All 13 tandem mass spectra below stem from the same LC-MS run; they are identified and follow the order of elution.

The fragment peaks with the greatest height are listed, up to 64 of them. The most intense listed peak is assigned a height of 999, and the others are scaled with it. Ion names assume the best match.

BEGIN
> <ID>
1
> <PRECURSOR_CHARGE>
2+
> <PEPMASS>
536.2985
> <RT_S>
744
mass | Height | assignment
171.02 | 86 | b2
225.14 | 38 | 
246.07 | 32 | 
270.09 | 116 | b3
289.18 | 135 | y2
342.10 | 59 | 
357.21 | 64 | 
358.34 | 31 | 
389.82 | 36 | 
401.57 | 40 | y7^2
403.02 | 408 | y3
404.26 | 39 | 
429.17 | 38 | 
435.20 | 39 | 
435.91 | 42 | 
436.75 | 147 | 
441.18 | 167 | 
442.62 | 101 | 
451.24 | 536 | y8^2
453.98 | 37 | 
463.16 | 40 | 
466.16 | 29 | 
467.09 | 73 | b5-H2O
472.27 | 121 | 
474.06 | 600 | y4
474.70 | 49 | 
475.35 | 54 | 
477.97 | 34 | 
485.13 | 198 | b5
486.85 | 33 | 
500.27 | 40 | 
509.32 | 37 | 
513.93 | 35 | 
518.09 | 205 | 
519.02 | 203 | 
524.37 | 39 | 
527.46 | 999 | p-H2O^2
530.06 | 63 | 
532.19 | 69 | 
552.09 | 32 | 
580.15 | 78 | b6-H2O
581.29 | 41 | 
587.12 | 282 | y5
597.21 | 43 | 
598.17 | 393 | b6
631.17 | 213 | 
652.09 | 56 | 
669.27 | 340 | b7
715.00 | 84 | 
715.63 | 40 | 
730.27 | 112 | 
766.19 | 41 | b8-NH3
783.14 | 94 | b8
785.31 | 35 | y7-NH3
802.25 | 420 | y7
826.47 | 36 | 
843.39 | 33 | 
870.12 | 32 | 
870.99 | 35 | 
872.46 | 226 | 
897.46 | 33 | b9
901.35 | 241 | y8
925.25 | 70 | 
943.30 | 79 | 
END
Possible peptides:
1) AVVSQLANNR [very high]
Measured neutral mass: 1070.582 Da; Residues the ladder does not order: A1-V2, S4-Q5

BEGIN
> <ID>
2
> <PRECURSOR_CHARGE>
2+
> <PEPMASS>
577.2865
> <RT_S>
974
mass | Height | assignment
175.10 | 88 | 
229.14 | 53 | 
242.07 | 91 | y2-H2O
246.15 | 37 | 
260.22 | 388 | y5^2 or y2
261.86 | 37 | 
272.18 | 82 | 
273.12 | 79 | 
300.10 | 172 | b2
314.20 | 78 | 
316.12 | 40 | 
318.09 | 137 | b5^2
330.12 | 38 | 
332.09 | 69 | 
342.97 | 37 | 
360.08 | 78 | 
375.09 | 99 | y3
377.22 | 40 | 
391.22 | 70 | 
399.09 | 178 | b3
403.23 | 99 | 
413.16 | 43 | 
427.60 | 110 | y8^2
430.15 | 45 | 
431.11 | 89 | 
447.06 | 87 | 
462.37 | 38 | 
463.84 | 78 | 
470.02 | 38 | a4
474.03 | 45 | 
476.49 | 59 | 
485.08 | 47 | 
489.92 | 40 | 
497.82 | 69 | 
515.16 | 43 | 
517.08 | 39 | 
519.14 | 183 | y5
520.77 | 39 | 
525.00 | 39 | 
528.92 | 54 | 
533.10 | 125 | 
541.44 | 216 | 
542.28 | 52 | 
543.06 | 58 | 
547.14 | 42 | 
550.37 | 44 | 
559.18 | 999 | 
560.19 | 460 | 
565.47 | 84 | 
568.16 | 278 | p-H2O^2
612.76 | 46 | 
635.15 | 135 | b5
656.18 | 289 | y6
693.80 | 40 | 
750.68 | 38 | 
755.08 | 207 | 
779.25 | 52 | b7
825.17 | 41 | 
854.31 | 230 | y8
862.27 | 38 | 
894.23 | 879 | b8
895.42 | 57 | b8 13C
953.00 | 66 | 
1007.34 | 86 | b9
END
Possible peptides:
1) AC[Nethylmaleimide]VVHGSDLK [very high]
Measured neutral mass: 1152.558 Da; Residues the ladder does not order: A1-C2, G6-S7

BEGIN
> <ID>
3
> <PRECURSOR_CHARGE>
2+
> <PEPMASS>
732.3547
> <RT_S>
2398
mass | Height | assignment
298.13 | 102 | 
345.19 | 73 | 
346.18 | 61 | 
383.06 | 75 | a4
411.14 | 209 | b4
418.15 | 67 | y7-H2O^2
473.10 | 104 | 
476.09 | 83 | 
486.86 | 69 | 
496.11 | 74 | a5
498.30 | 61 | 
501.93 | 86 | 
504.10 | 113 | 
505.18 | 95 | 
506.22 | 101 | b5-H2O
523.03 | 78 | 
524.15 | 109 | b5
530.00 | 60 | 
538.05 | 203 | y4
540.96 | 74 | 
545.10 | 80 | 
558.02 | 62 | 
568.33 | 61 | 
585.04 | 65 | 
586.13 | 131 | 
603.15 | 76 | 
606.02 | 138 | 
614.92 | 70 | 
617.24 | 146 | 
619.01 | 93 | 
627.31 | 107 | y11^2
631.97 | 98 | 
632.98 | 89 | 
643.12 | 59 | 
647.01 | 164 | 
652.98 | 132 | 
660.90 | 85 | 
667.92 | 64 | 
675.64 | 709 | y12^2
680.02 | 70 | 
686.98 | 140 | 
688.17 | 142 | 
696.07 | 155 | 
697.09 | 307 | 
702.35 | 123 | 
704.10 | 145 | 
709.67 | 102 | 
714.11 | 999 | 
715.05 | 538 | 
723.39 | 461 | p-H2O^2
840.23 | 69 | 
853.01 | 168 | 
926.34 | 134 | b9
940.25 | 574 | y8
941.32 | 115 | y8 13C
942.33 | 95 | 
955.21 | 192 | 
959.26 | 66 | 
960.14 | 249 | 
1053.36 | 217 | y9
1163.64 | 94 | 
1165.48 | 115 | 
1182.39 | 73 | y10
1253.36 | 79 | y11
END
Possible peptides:
1) IPAEISEADYAER [very high]
Measured neutral mass: 1462.695 Da; Residues the ladder does not order: S6-D9, Y10-R13

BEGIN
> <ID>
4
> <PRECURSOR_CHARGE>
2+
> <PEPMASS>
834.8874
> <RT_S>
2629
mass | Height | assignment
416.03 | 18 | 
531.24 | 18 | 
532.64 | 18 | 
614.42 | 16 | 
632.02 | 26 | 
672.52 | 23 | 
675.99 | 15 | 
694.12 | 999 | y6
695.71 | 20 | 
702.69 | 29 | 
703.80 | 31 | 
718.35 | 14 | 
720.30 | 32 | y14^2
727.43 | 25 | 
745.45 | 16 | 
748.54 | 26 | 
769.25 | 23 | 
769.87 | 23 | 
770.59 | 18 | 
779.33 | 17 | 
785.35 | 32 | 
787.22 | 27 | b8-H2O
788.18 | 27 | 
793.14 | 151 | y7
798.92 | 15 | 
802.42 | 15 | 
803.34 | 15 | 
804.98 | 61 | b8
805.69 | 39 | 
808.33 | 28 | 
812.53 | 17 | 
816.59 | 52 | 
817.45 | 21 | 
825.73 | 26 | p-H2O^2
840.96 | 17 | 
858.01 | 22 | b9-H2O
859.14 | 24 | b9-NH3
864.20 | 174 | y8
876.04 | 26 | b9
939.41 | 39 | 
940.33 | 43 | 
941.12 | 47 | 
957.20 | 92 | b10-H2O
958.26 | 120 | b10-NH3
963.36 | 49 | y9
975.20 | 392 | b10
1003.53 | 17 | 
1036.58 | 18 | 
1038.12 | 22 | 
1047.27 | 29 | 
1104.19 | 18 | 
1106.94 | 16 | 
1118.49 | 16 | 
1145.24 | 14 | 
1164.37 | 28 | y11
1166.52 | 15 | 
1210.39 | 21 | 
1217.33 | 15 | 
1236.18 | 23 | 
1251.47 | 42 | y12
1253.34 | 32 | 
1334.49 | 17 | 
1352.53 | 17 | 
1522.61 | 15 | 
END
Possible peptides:
1) NDSTSSNVAVPDFTSK [very high]
Measured neutral mass: 1667.760 Da; Residues the ladder does not order: N1-D2, S3-T4, S6-N7, P11-K16

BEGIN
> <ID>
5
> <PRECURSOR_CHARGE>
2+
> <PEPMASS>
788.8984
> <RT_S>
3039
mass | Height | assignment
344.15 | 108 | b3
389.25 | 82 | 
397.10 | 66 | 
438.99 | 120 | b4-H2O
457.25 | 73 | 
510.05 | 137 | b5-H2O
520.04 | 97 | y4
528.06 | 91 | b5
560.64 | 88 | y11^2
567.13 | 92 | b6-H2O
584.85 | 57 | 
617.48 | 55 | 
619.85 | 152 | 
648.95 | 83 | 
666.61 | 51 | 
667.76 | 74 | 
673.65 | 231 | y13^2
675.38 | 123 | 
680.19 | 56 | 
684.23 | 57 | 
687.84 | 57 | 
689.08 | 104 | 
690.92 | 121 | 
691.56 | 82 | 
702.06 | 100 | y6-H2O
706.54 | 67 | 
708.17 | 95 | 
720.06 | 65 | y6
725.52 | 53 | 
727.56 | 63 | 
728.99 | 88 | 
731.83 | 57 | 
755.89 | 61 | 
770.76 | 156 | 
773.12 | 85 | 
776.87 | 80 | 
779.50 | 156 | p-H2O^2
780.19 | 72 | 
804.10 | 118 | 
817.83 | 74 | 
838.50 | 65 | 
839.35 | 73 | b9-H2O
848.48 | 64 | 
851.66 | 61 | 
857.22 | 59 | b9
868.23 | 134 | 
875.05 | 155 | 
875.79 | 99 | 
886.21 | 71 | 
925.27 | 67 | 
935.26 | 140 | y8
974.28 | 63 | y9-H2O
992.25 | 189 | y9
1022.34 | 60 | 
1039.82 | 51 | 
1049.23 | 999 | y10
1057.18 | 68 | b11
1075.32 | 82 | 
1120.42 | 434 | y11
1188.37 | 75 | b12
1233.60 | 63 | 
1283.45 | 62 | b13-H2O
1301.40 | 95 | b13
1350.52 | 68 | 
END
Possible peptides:
1) ETLLAGGSQAEMIEK [very high]
Measured neutral mass: 1575.782 Da; Residues the ladder does not order: E1-T2, S8-Q9, A10-E11, E14-K15

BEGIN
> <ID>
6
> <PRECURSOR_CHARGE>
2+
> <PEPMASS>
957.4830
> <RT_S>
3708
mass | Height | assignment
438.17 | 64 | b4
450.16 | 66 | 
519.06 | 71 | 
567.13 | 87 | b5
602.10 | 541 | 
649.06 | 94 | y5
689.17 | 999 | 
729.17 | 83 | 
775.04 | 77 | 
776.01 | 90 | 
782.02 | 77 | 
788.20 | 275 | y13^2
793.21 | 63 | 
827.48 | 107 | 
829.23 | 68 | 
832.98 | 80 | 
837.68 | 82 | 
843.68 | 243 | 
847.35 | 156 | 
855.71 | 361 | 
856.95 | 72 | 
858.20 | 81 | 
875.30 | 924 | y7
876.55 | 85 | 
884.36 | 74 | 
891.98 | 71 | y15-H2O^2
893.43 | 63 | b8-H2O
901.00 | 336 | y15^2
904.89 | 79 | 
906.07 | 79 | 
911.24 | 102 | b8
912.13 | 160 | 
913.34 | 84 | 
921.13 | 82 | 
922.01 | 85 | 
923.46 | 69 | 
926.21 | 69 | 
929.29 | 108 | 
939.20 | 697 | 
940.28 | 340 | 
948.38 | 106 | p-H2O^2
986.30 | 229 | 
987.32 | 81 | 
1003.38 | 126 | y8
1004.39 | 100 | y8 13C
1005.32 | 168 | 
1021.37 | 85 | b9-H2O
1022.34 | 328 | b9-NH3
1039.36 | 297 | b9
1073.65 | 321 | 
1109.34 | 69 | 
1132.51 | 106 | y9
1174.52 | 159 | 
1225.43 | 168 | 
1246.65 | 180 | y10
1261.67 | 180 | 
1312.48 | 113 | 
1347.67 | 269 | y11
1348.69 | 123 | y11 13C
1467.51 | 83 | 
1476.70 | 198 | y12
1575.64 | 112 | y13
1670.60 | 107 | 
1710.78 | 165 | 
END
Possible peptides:
1) LPQVETNEQPENQFLK [very high]
Measured neutral mass: 1912.951 Da; Residues the ladder does not order: P2-Q3, P10-E11, N12-K16

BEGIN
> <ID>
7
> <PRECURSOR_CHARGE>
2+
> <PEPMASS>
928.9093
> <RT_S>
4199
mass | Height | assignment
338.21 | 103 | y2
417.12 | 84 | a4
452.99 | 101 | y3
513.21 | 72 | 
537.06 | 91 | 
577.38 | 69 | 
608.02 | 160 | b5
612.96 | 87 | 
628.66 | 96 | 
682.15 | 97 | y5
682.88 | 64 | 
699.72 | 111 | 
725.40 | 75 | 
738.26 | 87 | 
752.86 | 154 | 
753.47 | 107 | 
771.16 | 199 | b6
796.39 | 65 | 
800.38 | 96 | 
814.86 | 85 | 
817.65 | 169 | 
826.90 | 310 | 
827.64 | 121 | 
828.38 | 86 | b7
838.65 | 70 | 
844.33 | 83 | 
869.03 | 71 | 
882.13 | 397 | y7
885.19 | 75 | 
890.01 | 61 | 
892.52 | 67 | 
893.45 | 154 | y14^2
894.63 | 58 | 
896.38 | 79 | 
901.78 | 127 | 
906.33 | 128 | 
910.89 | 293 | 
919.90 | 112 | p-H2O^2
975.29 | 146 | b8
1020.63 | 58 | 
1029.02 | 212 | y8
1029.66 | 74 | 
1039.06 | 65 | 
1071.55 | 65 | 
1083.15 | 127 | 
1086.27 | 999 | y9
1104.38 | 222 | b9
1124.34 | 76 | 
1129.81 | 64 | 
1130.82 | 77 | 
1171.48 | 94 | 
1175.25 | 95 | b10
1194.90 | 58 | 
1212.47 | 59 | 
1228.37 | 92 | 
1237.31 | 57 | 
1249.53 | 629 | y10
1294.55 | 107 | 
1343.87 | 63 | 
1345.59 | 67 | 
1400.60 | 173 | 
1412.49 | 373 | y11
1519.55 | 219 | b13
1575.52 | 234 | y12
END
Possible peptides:
1) APIYYYGFEANDDYR [very high]
Measured neutral mass: 1855.804 Da; Residues the ladder does not order: P2-I3, N11-D12, Y14-R15

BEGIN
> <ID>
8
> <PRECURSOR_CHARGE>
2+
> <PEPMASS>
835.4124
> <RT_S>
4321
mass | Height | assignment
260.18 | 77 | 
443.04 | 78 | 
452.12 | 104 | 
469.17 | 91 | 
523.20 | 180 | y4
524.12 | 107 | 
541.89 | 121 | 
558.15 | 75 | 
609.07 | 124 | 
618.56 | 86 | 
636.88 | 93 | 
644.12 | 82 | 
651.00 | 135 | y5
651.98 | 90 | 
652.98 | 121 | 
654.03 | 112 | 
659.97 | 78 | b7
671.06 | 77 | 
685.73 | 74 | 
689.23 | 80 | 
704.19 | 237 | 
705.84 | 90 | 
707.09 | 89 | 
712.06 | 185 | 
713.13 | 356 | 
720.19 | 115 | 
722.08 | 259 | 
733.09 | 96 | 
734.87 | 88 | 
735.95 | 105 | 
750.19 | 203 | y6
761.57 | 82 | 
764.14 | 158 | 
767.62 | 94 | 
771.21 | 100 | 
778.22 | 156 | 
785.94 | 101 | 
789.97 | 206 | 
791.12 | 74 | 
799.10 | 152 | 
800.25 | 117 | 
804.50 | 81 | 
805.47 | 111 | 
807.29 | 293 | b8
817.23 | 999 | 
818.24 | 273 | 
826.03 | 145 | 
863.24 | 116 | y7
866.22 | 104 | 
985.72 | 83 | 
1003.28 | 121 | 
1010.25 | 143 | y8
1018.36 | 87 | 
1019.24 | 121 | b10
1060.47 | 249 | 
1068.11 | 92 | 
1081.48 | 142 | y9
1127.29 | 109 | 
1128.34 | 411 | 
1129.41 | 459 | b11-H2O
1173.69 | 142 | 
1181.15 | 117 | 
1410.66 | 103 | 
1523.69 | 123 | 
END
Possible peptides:
1) STDEGVAFLVQYQGR [very high]
Measured neutral mass: 1668.810 Da; Residues the ladder does not order: S1-V6, Y12-R15

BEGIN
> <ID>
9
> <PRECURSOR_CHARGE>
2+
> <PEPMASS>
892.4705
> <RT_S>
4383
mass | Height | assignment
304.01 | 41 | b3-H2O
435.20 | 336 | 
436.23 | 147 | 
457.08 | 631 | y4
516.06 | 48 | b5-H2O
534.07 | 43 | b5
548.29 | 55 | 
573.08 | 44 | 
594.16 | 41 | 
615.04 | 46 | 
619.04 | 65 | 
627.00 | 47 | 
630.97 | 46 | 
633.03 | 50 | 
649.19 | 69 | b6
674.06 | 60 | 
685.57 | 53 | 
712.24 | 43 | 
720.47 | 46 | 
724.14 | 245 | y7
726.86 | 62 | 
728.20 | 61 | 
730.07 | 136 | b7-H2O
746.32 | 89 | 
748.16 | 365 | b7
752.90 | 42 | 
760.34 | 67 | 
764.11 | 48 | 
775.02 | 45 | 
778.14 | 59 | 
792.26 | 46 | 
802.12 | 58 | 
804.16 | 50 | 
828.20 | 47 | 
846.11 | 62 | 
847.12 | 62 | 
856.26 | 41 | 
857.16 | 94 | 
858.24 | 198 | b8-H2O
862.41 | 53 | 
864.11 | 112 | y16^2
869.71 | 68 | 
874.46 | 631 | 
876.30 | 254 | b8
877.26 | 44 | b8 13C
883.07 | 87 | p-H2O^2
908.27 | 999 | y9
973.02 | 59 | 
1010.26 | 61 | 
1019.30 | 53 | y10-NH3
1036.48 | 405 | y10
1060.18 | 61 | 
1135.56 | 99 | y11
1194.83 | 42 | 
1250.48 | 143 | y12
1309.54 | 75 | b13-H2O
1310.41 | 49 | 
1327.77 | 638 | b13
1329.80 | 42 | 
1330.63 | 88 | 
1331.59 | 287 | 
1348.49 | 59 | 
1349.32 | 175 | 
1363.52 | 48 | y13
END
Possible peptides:
1) GYTVLDVQPSPGIPNAR [very high]
Measured neutral mass: 1782.926 Da; Residues the ladder does not order: Y2-V4, P9-S10, P11-I13, P14-R17

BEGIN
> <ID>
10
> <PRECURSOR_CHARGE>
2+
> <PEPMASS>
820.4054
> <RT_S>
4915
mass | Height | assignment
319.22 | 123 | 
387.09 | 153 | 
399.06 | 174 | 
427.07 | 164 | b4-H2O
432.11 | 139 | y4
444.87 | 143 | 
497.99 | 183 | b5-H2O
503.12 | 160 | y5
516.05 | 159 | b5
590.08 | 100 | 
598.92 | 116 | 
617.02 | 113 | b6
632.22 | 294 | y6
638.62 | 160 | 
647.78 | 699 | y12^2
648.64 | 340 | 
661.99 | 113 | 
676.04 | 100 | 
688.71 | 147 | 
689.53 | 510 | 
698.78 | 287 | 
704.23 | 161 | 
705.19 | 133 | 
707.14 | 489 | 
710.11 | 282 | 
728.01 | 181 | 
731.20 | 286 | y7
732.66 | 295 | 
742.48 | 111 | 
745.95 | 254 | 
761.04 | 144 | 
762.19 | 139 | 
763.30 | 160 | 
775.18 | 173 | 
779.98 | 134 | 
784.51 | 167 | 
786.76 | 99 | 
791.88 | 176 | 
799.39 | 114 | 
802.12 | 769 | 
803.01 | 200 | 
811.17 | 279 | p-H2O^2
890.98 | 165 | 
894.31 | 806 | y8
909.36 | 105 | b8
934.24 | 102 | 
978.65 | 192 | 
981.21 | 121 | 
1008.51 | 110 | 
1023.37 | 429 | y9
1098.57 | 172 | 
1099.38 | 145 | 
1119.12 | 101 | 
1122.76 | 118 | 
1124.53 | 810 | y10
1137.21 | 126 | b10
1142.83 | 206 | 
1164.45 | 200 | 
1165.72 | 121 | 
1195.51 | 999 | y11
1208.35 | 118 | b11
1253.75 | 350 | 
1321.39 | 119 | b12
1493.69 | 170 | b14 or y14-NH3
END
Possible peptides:
1) ETDVATEYVEALATK [very high]
Measured neutral mass: 1638.796 Da; Residues the ladder does not order: E1-D3, A13-K15

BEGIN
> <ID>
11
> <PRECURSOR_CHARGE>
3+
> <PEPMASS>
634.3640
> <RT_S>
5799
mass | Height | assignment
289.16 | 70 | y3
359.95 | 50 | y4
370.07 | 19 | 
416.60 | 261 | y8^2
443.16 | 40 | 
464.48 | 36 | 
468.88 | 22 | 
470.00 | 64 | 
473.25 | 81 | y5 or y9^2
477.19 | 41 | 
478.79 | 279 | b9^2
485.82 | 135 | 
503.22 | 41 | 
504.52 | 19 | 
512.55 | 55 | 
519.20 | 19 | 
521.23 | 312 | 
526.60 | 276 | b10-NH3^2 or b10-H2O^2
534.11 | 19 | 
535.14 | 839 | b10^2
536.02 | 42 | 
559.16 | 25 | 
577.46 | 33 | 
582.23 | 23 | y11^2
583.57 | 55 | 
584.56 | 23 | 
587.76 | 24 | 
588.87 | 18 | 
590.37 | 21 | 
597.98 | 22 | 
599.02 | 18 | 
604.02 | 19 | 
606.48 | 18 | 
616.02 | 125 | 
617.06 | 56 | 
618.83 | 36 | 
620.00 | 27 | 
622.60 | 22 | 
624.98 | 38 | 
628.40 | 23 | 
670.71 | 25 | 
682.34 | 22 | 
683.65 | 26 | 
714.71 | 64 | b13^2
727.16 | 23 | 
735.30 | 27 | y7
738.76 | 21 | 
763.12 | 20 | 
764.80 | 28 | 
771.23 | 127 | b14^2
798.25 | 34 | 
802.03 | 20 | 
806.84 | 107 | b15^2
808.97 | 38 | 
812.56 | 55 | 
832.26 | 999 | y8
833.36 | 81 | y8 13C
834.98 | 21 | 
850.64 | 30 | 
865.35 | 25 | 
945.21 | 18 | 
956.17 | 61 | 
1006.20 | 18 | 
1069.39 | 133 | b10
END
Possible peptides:
1) VRVNGVLM[Oxidation]ALPVYLAGGR [very high]
Protein's organism: Mus musculus; Measured neutral mass: 1900.070 Da; Residues the ladder does not order: V1-L7, M8-A9, V12-Y13, G16-R18

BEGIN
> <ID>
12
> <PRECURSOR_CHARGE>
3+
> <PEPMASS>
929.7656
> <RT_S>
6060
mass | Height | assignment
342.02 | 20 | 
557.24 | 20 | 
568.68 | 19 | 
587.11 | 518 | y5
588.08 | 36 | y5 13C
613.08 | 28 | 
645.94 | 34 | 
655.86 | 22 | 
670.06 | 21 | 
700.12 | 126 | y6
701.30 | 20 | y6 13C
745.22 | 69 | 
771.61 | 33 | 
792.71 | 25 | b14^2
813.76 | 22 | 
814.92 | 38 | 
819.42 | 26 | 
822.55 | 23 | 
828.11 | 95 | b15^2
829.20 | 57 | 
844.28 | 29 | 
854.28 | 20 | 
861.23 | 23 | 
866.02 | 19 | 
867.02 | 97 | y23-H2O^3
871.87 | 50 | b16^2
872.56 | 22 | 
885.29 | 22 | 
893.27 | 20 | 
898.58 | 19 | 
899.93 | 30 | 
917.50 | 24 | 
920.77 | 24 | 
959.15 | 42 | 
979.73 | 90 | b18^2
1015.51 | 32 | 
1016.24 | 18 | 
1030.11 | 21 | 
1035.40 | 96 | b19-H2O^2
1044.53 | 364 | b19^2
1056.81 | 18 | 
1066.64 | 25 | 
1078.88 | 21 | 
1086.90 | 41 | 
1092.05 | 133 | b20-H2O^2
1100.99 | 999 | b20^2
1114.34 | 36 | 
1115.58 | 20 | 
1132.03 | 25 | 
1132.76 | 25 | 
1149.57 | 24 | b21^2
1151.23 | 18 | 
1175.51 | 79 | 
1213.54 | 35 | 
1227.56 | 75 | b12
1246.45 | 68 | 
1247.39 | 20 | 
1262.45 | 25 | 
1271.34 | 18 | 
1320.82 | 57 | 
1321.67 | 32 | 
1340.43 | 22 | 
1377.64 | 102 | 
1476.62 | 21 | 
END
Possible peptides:
1) GLPAFGIYGHDVC[Nethylmaleimide]EASDTEIPEDVK [very high]
Measured neutral mass: 2786.275 Da; Residues the ladder does not order: G1-V12, C13-E14, D17-T18, E22-K25

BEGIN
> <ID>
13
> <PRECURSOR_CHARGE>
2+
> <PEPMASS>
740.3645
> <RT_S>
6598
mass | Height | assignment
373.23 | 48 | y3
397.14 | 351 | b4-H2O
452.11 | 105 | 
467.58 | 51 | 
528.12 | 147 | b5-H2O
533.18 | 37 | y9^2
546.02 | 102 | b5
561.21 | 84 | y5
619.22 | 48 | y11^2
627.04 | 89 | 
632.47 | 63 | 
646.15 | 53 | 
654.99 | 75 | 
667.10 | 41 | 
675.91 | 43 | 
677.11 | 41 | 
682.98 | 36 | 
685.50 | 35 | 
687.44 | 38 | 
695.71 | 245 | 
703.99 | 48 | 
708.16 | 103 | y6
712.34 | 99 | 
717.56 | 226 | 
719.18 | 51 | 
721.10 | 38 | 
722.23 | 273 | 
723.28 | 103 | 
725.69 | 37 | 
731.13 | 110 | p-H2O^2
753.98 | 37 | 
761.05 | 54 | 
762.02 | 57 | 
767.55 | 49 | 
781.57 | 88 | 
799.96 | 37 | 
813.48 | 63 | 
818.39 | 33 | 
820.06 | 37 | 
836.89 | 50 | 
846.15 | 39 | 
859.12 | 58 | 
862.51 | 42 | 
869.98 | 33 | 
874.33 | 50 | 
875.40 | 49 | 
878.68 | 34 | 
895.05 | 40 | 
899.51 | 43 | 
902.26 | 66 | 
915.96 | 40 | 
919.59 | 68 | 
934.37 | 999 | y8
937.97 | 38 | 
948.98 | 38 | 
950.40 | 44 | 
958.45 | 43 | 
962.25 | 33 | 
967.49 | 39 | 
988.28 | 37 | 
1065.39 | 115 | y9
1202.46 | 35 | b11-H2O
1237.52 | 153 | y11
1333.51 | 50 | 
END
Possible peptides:
1) ELGDMPEFGMILK [very high]
Measured neutral mass: 1478.714 Da; Residues the ladder does not order: E1-L2, G3-D4, P6-E7, G9-M10, I11-K13

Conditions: The peptides come from proteins digested with trypsin. Fragmentation by CID; spectra measured on Orbitrap Fusion Lumos. Fragments were measured at unit resolution, so match them within 0.5 m/z.